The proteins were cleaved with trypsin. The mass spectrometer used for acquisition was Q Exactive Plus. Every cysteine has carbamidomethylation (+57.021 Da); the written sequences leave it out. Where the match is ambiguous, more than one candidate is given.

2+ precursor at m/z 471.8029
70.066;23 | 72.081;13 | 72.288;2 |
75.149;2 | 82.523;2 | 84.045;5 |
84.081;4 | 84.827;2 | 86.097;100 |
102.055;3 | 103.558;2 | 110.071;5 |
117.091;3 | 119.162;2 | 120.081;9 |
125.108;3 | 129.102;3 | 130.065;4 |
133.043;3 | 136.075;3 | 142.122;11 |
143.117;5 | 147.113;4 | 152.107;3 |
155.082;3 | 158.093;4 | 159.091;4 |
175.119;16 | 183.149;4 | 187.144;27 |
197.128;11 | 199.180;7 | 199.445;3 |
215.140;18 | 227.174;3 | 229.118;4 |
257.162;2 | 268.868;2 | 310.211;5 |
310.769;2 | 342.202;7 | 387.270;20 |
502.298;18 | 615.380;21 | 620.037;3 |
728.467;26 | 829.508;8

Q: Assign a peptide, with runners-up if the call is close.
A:
  LTLLDLVR - confident

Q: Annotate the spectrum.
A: 72.081 [immonium V]; 86.097 [immonium L/I]; 158.093 [y1-NH3]; 175.119 [y1]; 187.144 [a2]; 197.128 [b2-H2O]; 199.180 [internal LL-CO]; 215.140 [b2]; 227.174 [internal LL]; 229.118 [internal LD]; 257.162 [y2-NH3]; 310.211 [b3-H2O]; 342.202 [internal LLD]; 387.270 [y3]; 502.298 [y4]; 615.380 [y5]; 728.467 [y6]; 829.508 [y7]

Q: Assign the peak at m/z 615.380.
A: m/z 615.380, ion y5, the last 5 residues (LDLVR), charge 1+.

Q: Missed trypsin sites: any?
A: No missed sites.